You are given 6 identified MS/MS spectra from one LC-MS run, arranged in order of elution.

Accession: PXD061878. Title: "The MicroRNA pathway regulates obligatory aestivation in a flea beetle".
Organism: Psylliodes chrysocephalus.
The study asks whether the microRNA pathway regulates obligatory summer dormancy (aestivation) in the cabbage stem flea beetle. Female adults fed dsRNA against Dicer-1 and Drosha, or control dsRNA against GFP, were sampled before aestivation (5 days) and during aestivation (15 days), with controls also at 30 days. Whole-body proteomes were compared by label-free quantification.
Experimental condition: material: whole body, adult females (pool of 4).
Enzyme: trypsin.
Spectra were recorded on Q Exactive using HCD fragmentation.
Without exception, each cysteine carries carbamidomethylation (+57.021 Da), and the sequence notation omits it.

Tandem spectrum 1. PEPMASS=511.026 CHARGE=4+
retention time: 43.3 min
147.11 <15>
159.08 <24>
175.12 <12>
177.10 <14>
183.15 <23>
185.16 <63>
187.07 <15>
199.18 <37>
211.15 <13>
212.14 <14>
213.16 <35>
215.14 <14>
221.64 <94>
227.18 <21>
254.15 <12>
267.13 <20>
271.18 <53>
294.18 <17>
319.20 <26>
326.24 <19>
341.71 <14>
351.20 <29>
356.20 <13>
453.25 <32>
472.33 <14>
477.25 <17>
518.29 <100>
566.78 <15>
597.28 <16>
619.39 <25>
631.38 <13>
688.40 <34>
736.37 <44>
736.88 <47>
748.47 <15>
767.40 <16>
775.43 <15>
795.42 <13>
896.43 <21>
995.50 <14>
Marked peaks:
y13^2 M+1: 736.88
y13^2: 736.37
b4-17: 453.25
y3: 319.20
y8: 896.43
int. PPV: 294.18
y7: 767.40
y5: 597.28
y1: 147.11
y10^2: 566.78
y9: 995.50
b14-17^2: 795.42
b3-17: 356.20
Peptide call: FKPPVPIEHVEGIYDATK with an M+1 precursor, probable, 90%
Order not fixed by the main ion series: F1-V5, P6-E8, G12-I13, Y14-D15, A16-T17

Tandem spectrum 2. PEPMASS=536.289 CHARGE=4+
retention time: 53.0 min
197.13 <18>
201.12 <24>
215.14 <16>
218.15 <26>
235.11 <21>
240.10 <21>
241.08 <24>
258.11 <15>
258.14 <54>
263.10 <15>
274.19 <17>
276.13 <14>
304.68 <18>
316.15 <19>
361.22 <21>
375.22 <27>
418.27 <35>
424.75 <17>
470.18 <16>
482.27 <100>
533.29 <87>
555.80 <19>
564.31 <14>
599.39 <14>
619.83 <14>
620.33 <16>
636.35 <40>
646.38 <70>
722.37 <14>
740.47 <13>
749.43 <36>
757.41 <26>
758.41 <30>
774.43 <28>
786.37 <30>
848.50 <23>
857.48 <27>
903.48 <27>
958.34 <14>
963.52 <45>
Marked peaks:
b8^2: 482.27
y5: 533.29
y6: 646.38
y5-18^2: 258.14
b8: 963.52
b5: 636.35
b6: 749.43
y4: 418.27
y7-17 M+1: 758.41
y7: 774.43
y8: 903.48
b6^2: 375.22
y7-17: 757.41
y2: 218.15
y2-17: 201.12
b7: 848.50
int. DF-28: 235.11
int. QE-18: 240.10
int. IDS: 316.15
b9^2: 555.80
b7^2: 424.75
b10^2 M+1: 620.33
int. DF: 263.10
int. QE: 258.11
int. FQ: 276.13
b10^2: 619.83
Peptide call: KHQEIIVDFQEQIDSLAK with an M+1 precursor, secure, 99%
Order not fixed by the main ion series: K1-I5, S15-L16, A17-K18

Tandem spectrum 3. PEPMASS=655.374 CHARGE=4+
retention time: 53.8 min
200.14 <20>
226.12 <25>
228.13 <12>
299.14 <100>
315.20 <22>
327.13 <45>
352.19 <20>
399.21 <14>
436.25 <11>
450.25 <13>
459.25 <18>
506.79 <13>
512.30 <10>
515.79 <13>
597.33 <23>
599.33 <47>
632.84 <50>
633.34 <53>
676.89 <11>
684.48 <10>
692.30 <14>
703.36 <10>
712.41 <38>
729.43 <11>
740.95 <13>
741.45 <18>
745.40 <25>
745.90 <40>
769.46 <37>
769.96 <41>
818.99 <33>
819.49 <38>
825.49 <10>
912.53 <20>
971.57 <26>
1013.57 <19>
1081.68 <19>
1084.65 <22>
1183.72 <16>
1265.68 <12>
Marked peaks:
b11^2 M+1: 633.34
b11^2: 632.84
y5: 599.33
b13^2 M+1: 745.90
y6: 712.41
b13^2: 745.40
b10^2: 597.33
y8: 912.53
b6^2: 352.19
y9: 1013.57
b8^2: 459.25
y3: 399.21
b9^2: 515.79
b8-18^2: 450.25
b9-18^2: 506.79
y4: 512.30
b6: 703.36
y7: 825.49
Peptide call: RPQSPHLTIYAPQLTSLLSISHR with an M+3 precursor, probable, 90%
Order not fixed by the main ion series: R1-H6, L7-T8, P12-Q13, S21-R23

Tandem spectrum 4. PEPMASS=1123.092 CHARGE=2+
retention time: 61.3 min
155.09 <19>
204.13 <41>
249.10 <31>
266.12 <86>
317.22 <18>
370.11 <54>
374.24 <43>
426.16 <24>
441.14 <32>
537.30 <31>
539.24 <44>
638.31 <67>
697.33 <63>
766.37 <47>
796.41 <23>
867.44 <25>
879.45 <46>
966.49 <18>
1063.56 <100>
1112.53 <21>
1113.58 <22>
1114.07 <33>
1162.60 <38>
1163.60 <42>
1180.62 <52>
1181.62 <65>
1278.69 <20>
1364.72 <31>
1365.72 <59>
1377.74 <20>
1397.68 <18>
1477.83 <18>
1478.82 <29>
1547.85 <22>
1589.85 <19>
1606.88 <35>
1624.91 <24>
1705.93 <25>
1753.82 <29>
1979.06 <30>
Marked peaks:
y10: 1063.56
b2: 266.12
b5: 638.31
b10 M+1: 1181.62
y6: 697.33
y13 M+1: 1365.72
b10: 1180.62
b6: 766.37
b7: 879.45
b4: 539.24
y4: 374.24
b10-18 M+1: 1163.60
y2: 204.13
b10-18: 1162.60
precursor-17^2 M+1: 1114.07
y13: 1364.72
y5: 537.30
b2-17: 249.10
y8: 867.44
b3: 426.16
y7: 796.41
precursor-17^2: 1113.58
b8: 966.49
y3: 317.22
Peptide call: HQCLVQLSTLPVAVCYGIGK with an M+2 precursor, secure, 99%
Order not fixed by the main ion series: H1-Q2, T9-L10, P11-V12, G19-K20

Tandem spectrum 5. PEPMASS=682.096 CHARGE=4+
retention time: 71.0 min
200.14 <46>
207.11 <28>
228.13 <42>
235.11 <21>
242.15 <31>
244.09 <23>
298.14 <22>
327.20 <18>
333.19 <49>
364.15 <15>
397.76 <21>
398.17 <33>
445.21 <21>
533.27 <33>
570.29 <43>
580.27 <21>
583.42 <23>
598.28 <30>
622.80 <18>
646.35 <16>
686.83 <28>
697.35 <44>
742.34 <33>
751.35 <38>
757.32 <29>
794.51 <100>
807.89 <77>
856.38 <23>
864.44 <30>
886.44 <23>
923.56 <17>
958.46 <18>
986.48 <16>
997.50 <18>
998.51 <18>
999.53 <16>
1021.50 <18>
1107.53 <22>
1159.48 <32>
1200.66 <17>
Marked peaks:
y15^2: 807.89
y2: 333.19
b6: 570.29
y14^2: 751.35
y14-18^2: 742.34
y4: 533.27
b3: 242.15
y16^2: 864.44
y13^2: 686.83
int. DQ: 244.09
y10: 1107.53
y3-17: 445.21
b10 M+1: 998.51
y11^2: 622.80
y19^2: 1021.50
b10: 997.50
y5: 646.35
Peptide call: VAAVNDIADQLIEAGHSDSATIAEWK with an M+1 precursor, probable, 90%
Order not fixed by the main ion series: V1-A3, V4-D6, A8-Q10, A14-G15, S17-T21, A23-E24, W25-K26

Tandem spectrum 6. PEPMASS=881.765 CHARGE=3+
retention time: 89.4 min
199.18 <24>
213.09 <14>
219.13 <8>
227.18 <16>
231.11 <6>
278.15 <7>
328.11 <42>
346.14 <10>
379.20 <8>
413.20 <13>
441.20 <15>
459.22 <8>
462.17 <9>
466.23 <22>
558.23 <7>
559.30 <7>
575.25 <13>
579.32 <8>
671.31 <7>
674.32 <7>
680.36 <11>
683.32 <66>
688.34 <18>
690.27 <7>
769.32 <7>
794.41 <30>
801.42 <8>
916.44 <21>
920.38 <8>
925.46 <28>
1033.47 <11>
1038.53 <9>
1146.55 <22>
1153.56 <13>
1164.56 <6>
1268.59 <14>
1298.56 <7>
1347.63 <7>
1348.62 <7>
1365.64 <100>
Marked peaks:
y12: 1365.64
y12^2: 683.32
int. PDD: 328.11
y7: 794.41
a2: 199.18
b10-18: 1146.55
y4: 466.23
b8: 916.44
b6: 688.34
b2: 227.18
int. IPDD: 441.20
y11: 1268.59
int. PD: 213.09
y10: 1153.56
y6: 680.36
y9: 1038.53
int. SNME: 462.17
b7: 801.42
y3: 379.20
y5: 579.32
y12-17: 1348.62
b5: 559.30
y2: 278.15
b6-17: 671.31
y12-18^2: 674.32
y12-18: 1347.63
b10: 1164.56
Peptide call: IISNMELDFTIPDDLMNTLSTMK with an M+1 precursor, secure, 99%
Order not fixed by the main ion series: S3-M5, F9-T10, L15-M16, M22-K23